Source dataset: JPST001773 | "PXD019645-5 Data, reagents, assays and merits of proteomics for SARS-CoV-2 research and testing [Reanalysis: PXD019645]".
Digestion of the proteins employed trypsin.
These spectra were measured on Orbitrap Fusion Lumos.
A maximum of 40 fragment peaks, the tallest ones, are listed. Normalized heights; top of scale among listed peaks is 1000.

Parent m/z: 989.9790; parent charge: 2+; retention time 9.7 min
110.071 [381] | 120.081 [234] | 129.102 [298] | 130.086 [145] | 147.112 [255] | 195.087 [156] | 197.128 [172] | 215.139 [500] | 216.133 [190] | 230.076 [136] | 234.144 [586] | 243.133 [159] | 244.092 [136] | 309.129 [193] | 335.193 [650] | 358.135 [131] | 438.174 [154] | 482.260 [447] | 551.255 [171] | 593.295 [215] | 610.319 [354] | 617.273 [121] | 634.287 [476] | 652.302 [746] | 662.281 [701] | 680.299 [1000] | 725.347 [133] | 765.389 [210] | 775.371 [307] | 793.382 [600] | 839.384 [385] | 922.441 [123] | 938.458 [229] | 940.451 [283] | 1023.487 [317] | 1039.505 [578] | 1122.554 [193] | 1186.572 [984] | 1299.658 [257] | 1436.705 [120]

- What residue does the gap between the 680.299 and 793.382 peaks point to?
  Peak-to-peak difference 113.083; matches leucine or isoleucine (L/I), residue mass 113.084.

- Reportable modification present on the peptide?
  None.

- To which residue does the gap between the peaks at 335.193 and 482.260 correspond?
  Spacing 147.067 -> phenylalanine (F), residue mass 147.068.

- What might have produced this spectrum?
  - EIENGHIFTVNDQFTSK [firm, 99%]

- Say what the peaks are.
  - y1, 147.112
- y2, 234.144
- y3, 335.193
- y4, 482.260
- y5, 610.319
- y6, 725.347
- y7, 839.384
- y8, 938.458
- y9, 1039.505
- y10, 1186.572
- y11, 1299.658
- y12, 1436.705
- b2, 243.133
- b6, 680.299
- b7, 793.382
- b8, 940.451
- y1-H2O, 129.102
- y1-NH3, 130.086
- y2-H2O, 216.133
- y5-NH3, 593.295
- b7-H2O, 775.371
- b8-H2O, 922.441
- b9-H2O, 1023.487
- b10-H2O, 1122.554
- a2, 215.139
- a6, 652.302
- a7, 765.389
- GH internal, 195.087
- ND internal, 230.076
- EN internal, 244.092
- NGH internal, 309.129
- NDQ internal, 358.135
- ENGH internal, 438.174
- immonium H, 110.071
- immonium F, 120.081

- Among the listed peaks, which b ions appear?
  b2, b6, b7 and b8.

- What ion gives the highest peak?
  m/z 680.299 is assigned as b6, that is, the first 6 residues (EIENGH), charge 1+.

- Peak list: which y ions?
  y1, y2, y3, y4, y5, y6, y7, y8, y9, y10, y11 and y12.

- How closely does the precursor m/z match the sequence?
  We calculate m/z 989.9789, so the error is +0.1 ppm.